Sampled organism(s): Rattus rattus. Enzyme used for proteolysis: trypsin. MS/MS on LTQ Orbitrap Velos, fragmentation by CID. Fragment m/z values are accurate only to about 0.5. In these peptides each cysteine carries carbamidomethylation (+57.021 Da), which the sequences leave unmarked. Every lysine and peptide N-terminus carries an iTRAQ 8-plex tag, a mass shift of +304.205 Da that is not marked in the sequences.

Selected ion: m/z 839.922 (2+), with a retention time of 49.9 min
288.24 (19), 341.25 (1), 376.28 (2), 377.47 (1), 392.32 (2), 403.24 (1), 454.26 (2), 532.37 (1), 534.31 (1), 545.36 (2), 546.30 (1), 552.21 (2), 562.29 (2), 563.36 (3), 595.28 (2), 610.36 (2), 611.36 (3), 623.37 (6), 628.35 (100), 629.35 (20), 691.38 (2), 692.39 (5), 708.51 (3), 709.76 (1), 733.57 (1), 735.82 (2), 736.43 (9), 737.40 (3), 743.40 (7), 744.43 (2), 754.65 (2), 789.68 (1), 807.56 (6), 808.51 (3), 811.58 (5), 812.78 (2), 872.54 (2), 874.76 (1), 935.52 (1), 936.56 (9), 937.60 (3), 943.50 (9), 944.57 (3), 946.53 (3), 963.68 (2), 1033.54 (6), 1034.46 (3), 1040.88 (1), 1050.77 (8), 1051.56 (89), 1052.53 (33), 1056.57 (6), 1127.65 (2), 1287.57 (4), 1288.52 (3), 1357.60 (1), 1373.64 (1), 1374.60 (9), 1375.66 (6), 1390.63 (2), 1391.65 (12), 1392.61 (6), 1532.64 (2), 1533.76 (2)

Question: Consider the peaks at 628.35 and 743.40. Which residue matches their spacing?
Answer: Taking the difference yields 115.05, in agreement with aspartate (D), residue mass 115.03.

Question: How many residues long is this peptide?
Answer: Length: 12 residues.

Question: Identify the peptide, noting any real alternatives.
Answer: SCALAEDPQDLR (0.99)

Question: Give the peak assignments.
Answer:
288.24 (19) y2, 341.25 (1) unassigned, 376.28 (2) unassigned, 377.47 (1) unassigned, 392.32 (2) unassigned, 403.24 (1) y3, 454.26 (2) unassigned, 532.37 (1) unassigned, 534.31 (1) unassigned, 545.36 (2) unassigned, 546.30 (1) unassigned, 552.21 (2) unassigned, 562.29 (2) unassigned, 563.36 (3) unassigned, 595.28 (2) unassigned, 610.36 (2) unassigned, 611.36 (3) y5-NH3, 623.37 (6) b3, 628.35 (100) y5, 629.35 (20) y5 iso1, 691.38 (2) unassigned, 692.39 (5) unassigned, 708.51 (3) a4, 709.76 (1) unassigned, 733.57 (1) unassigned, 735.82 (2) unassigned, 736.43 (9) b4, 737.40 (3) b4 iso1, 743.40 (7) y6, 744.43 (2) y6 iso1, 754.65 (2) unassigned, 789.68 (1) unassigned, 807.56 (6) b5, 808.51 (3) b5 iso1, 811.58 (5) unassigned, 812.78 (2) unassigned, 872.54 (2) y7, 874.76 (1) unassigned, 935.52 (1) unassigned, 936.56 (9) b6, 937.60 (3) b6 iso1, 943.50 (9) y8, 944.57 (3) y8 iso1, 946.53 (3) unassigned, 963.68 (2) unassigned, 1033.54 (6) b7-H2O, 1034.46 (3) b7-H2O iso1, 1040.88 (1) unassigned, 1050.77 (8) unassigned, 1051.56 (89) b7, 1052.53 (33) b7 iso1, 1056.57 (6) y9, 1127.65 (2) y10, 1287.57 (4) y11, 1288.52 (3) y11 iso1, 1357.60 (1) unassigned, 1373.64 (1) unassigned, 1374.60 (9) b10-NH3, 1375.66 (6) b10-NH3 iso1, 1390.63 (2) unassigned, 1391.65 (12) b10, 1392.61 (6) b10 iso1, 1532.64 (2) unassigned, 1533.76 (2) unassigned

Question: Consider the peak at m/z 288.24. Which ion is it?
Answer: The identity of the m/z 288.24 peak is y2: the last 2 residues (LR), charge 1+.

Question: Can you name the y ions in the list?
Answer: y2, y3, y5, y6, y7, y8, y9, y10 and y11.

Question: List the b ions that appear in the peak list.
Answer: b3, b4, b5, b6, b7 and b10.

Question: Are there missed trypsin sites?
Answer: No site was missed.